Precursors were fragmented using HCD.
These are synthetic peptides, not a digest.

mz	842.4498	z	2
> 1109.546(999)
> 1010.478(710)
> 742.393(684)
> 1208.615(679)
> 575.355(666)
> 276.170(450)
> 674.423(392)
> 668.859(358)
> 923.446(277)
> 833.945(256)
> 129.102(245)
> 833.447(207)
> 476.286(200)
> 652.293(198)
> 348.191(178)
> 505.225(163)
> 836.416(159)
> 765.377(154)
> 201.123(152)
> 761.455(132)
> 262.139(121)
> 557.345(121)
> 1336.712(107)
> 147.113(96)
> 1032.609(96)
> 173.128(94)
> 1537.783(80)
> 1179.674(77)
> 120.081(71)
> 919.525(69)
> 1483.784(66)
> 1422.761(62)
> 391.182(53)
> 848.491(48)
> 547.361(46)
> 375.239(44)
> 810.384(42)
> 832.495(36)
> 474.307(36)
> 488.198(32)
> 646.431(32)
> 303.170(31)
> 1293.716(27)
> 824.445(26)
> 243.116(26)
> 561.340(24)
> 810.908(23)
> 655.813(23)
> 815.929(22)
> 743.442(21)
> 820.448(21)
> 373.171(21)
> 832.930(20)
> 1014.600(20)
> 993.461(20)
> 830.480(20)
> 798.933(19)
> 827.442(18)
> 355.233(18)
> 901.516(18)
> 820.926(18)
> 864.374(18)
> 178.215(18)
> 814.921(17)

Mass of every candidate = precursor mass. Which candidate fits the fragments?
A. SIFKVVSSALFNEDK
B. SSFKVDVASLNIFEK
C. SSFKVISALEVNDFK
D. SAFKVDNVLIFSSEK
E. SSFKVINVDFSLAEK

A, which is SIFKVVSSALFNEDK. Compare the matched b and y ions: 29 for A, 3 for B, 4 for C, 3 for D and 3 for E.

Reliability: near certain, 99%
Interpreted peaks: y10 1109.55, y9 1010.48, y13++ 742.39, y11 1208.62, b5 575.36, internal-FK 276.17, b6 674.42, y12++ 668.86, y8 923.45, precursor-NH3++ 833.95, y1-H2O 129.10, precursor-H2O++ 833.45, b4 476.29, y5 652.29, b3 348.19, y4 505.23, y7 836.42, y6 765.38, b2 201.12, b7 761.46, y2 262.14, b5-H2O 557.35, y12 1336.71, y1 147.11, b10 1032.61, a2 173.13, b14 1537.78, b11 1179.67, Imm-F 120.08, b9 919.53, y13 1483.78, b13 1422.76, y3 391.18, b8 848.49, a5 547.36, internal-FKV 375.24, internal-FKVV 474.31, y4-NH3 488.20, a6 646.43, b12 1293.72, b7-H2O 743.44, y3-H2O 373.17, b10-H2O 1014.60, y9-NH3 993.46, b8-H2O 830.48, y14++ 798.93, b9-H2O 901.52